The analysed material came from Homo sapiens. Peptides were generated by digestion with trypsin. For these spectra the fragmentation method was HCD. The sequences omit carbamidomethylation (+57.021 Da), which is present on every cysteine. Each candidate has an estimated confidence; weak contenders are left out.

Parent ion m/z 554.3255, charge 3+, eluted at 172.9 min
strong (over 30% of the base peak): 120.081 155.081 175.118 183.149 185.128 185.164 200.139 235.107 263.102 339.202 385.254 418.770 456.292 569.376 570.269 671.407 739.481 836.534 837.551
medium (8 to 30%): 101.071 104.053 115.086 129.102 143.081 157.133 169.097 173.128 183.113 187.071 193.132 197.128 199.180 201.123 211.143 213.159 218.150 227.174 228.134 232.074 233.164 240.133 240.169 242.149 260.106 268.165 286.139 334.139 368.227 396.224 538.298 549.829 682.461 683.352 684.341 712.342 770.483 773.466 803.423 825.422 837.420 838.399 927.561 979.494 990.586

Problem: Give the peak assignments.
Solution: 175.118: y(1) +R; 385.254: y(3) +PL; 193.132: y(3)++; 456.292: y(4) +A; 569.376: y(5) +L; 682.461: y(6) +L; 739.481: y(7) +G; 836.534: y(8) +P; 418.770: y(8)++; 396.224: b(4); 712.342: b(7) +QGM; 825.422: b(8) +L; 979.494: b(10) +PG; 368.227: y(3)-NH3; 268.165: LPG internal; 339.202: PLQ internal; 101.071: imm(Q); 104.053: imm(M)

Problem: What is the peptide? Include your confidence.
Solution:
* [Carbamyl]-AAPLQGMLPGLLAPLR (0.99)

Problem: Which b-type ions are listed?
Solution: b4, b7, b8 and b10.

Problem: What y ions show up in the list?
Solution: y1, y3, y4, y5, y6, y7 and y8.